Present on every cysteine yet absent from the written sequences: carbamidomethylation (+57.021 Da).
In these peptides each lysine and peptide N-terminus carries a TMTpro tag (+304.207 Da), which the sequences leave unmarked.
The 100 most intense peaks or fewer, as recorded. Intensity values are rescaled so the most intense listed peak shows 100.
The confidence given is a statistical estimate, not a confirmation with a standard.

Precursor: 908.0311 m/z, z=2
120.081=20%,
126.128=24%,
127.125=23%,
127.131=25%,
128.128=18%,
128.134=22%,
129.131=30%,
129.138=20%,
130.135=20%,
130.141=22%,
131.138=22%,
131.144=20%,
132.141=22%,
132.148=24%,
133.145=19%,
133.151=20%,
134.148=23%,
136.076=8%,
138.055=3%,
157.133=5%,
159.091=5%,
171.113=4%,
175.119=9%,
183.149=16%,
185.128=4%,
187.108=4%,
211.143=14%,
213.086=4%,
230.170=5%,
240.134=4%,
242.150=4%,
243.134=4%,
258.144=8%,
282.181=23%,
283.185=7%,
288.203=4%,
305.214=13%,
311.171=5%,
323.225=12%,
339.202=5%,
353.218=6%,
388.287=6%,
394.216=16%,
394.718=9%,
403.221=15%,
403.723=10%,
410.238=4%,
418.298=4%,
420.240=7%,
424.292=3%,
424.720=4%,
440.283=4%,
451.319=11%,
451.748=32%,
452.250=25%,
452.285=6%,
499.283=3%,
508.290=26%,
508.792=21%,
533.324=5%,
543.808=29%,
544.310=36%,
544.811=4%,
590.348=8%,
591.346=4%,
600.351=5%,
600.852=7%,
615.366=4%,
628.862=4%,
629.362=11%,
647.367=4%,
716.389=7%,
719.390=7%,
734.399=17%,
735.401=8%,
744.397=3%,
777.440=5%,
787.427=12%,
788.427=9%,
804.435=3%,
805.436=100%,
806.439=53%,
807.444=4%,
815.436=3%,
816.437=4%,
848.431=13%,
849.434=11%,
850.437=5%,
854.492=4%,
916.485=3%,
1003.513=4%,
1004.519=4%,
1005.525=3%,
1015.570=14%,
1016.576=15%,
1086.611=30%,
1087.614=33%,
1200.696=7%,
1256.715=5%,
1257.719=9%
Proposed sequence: DLGGSAPLAIGLSVALG - 99%
Elemental formula: C75[13C]7H140N18[15N]2O25
Calculated monoisotopic mass: 1814.0474 Da
Intensity explained: 61%
Cleavages seen: 9 of 16
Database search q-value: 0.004
Protein: Aquaporin-1 (AQP1, P29972)
Neutral mass: 1814.048 Da
Order not fixed by the main ion series: P7-L8, I10-G11, L12-G17
Fragment ions: b6 = 805.436; b6+i = 806.439; b9+i = 1087.614; b9 = 1086.611; tag reporter = 129.131; tag reporter = 127.131; tag reporter = 132.148; tag reporter = 126.128; int APL = 282.181; tag reporter = 127.125; tag reporter = 134.148; tag reporter = 130.141; tag reporter = 128.134; tag reporter = 131.138; tag reporter = 132.141; tag reporter = 130.135; tag reporter = 131.144; tag reporter = 129.138; tag reporter = 133.151; tag reporter = 133.145; tag reporter = 128.128; b5 = 734.399; b8+i = 1016.576; b8 = 1015.570; whole tag = 305.214; b6-H2O = 787.427; b4-H2O = 629.362; b6-H2O+i = 788.427; b3 = 590.348; b5+i = 735.401; int GLS = 258.144; b1 = 420.240; int APL+i = 283.185; b5-H2O = 716.389; int PLAIG = 452.285; int APLA = 353.218; a6 = 777.440; b2 = 533.324; b11 = 1256.715; y2-H2O = 171.113; y3-H2O = 242.150; int GLS-H2O = 240.134; b4 = 647.367; b3+i = 591.346; b6+2i = 807.444

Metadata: Sample from Homo sapiens. The protease used was trypsin. How were the spectra acquired? On Orbitrap Exploris 480, using HCD.